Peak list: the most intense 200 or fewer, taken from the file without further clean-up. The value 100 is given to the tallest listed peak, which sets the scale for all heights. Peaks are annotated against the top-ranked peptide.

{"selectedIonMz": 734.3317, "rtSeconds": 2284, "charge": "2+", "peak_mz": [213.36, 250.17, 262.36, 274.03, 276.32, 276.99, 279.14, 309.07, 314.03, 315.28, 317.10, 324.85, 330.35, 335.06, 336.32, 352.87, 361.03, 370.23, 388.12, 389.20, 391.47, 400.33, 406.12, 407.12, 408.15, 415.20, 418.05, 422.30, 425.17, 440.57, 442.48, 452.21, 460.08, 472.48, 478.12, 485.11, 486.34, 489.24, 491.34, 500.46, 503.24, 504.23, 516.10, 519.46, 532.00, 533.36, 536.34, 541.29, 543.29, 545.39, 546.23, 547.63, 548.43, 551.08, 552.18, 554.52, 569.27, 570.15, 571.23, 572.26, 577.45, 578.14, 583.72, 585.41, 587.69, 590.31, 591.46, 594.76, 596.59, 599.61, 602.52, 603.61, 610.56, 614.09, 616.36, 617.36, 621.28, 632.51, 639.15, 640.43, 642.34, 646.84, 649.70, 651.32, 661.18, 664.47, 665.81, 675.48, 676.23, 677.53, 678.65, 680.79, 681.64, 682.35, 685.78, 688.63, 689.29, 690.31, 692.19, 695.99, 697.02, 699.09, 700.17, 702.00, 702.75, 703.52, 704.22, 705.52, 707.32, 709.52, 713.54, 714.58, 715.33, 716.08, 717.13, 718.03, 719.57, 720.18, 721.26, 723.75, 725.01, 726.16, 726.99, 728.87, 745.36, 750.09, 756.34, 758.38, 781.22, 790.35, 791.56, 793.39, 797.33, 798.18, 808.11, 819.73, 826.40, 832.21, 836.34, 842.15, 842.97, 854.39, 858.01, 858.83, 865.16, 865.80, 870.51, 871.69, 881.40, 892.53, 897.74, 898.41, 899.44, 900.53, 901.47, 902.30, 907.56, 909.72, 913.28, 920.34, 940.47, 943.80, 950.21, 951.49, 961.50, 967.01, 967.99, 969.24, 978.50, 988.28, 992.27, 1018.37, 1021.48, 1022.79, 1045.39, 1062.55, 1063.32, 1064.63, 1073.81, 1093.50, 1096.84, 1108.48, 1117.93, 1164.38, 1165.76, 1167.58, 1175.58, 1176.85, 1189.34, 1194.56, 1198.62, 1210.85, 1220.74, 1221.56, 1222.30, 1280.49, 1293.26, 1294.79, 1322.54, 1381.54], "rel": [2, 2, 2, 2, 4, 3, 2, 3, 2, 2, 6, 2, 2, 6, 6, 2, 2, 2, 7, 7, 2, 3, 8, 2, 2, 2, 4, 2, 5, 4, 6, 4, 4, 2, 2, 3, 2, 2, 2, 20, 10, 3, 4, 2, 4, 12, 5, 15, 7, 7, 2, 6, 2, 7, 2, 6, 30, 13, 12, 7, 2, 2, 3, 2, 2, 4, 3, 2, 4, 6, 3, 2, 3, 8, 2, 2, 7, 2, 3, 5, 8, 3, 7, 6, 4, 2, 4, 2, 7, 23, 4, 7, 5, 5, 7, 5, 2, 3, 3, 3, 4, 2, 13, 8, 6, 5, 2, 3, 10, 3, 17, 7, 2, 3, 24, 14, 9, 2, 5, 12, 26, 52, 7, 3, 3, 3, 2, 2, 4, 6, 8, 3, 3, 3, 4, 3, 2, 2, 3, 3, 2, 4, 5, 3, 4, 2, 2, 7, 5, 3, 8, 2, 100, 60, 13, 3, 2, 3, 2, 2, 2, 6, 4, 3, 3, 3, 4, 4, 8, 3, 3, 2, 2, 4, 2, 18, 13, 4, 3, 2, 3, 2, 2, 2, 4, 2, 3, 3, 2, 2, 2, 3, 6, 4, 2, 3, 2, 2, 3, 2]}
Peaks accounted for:
- 317.10: b3-18
- 335.06: b3
- 406.12: b4
- 407.12: b4 isotope
- 500.46: y4
- 541.29: a5
- 569.27: b5
- 570.15: b5 isotope
- 899.44: y8
- 900.53: y8 isotope
- 1062.55: y9
- 1194.56: b11
Peptide matches:
- SC(+57.02)SAYPAC(+57.02)APEVR: very high, 99%
Modifications: carbamidomethylation on C2 and carbamidomethylation on C8
Calculated mass: 1466.6282 Da
Precursor error: +14.0 ppm
Bond coverage: 5 of 12
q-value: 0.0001
Measured neutral mass: 1466.649 Da
Stretches of unproven order: S1-S3, P6-A9, P10-E11, V12-R13

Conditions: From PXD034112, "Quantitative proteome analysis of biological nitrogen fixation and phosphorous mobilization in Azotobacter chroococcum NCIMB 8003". Conditions of this sample: organism: Azotobacter chroococcum; strain: NCIMB 8003; material: cells. Protein digestion was performed with trypsin. Recorded with CID fragmentation (instrument: Orbitrap Fusion). The fragment scans are low resolution (about ±0.5 m/z).